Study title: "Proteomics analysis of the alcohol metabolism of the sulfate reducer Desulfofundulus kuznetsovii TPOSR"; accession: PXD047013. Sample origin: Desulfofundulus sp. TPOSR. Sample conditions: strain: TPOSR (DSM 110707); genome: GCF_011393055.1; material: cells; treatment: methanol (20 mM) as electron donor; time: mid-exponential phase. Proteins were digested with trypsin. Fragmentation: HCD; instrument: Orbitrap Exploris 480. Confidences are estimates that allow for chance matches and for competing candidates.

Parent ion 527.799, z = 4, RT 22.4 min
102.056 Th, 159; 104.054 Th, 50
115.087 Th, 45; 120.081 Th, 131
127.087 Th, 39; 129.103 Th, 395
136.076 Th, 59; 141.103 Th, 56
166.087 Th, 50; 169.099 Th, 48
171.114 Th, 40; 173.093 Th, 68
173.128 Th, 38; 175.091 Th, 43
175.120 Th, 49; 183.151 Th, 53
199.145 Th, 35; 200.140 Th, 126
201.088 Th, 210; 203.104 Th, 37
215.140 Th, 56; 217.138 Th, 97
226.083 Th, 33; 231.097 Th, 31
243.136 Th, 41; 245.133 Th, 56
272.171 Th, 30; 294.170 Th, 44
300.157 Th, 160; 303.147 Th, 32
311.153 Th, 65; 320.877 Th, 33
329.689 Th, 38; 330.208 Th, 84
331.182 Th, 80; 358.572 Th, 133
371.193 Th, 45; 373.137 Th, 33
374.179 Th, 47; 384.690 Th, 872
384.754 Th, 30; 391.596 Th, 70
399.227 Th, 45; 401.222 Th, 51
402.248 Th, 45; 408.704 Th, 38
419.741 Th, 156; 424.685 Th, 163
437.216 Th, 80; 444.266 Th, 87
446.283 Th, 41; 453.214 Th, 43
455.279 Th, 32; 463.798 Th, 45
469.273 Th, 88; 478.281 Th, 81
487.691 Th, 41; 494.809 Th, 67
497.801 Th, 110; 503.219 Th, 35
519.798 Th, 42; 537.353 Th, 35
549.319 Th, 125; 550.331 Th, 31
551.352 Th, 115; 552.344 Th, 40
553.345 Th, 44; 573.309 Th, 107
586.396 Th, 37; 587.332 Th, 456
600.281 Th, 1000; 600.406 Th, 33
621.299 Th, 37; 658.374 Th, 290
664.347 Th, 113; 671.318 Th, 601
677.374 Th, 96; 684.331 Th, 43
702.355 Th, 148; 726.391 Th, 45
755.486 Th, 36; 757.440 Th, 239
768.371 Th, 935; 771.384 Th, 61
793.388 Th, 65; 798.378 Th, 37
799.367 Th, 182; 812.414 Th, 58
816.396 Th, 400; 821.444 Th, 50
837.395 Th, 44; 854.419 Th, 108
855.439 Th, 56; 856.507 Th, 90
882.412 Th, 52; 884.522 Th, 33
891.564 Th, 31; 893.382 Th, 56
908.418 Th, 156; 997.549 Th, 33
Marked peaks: y1 +R = 175.12 | y3 +NL = 402.25 | y4 +F = 549.32 | y5 +D = 664.35 | y6 +E = 793.39 | y7 +D = 908.42 | b2 +RH = 294.17 | b7 = 891.56 | b7^2+ = 446.28 | b8^2+ +P = 494.81 | b8^3+ = 330.21 | b9^2+ +I = 551.35 | imm E = 102.06 | imm F = 120.08
Hits:
* RHKVEKLPIVDEDFNLR, probability 0.90
Modifications: none
Theoretical neutral mass: 2107.1538 Da
Matched intensity: 11%
Backbone bonds with an ion: 10 of 16
From protein: Inosine-5'-monophosphate dehydrogenase (guaB, A0A1M6CIL3)
Location: 178-194
Residues the ladder does not order: R1-H2, K3-L7, N15-L16